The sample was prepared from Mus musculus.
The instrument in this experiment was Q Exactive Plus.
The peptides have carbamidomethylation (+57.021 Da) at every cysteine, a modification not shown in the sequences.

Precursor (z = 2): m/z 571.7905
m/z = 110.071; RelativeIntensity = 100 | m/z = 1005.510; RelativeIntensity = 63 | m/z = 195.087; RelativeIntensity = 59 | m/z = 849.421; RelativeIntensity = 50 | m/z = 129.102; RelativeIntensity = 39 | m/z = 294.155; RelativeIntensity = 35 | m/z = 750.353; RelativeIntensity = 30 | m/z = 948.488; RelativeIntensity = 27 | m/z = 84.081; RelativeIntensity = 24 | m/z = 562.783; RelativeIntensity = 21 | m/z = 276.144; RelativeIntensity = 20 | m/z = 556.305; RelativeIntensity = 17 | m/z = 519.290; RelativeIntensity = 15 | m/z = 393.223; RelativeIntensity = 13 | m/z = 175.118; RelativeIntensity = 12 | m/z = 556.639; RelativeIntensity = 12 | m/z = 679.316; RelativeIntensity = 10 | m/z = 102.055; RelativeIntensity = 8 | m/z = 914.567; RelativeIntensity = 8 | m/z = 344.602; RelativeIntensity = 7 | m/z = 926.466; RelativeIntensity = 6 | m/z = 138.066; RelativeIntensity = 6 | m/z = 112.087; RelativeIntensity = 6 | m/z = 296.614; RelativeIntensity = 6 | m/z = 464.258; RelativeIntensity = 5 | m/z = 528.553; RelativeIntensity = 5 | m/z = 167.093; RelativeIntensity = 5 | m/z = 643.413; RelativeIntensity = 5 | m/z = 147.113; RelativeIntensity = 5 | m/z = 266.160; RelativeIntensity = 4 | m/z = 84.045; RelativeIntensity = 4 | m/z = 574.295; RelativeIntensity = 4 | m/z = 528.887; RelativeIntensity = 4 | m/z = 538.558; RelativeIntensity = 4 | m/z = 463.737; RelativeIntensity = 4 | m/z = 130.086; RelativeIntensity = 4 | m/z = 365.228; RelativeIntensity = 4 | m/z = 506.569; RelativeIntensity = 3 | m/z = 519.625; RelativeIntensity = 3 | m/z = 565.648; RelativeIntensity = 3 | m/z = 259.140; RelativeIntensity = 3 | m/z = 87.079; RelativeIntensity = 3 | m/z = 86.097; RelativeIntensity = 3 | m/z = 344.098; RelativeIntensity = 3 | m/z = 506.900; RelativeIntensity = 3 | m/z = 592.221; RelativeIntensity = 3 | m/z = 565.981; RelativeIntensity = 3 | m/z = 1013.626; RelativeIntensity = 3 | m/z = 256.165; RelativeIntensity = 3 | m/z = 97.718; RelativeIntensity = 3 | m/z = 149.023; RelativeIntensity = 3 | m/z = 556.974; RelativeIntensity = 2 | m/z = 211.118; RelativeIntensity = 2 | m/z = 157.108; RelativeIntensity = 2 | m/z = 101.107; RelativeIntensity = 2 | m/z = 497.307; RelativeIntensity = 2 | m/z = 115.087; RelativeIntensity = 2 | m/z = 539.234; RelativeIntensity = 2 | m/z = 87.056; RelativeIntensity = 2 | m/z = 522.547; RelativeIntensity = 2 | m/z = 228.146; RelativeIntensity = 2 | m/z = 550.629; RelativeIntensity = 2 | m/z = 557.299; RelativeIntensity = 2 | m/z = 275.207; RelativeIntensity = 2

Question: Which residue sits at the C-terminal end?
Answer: Residue: arginine (R).

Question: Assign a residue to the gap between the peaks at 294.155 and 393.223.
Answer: Peak-to-peak difference 99.068; matches valine (V), residue mass 99.068.

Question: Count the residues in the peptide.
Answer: Peptide length = 11 residues.

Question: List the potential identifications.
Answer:
#1 HGVVACSGVTR	confident

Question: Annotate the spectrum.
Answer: y1 +R at 175.118, y5 at 519.290, y6 +C at 679.316, y7 +A at 750.353, y8 +V at 849.421, y9 +V at 948.488, y10 +G at 1005.510, b2 +HG at 195.087, b3 +V at 294.155, b4 +V at 393.223, b5 +A at 464.258, y1-H2O at 157.108, y2-NH3 at 259.140, b3-H2O at 276.144, a2 at 167.093, a3 at 266.160, a4 at 365.228, p-H2O^2 at 562.783, int GVV at 256.165, H immonium at 110.071, R-NH3 immonium at 112.087

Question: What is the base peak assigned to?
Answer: At m/z 110.071: H immonium, corresponding to the immonium ion of histidine.

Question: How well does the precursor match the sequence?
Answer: The error is +0.2 ppm relative to the theoretical m/z of 571.7904.

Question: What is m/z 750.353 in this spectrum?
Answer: The ion observed at m/z 750.353 is y7. It represents the last 7 residues (ACSGVTR), charge 1+.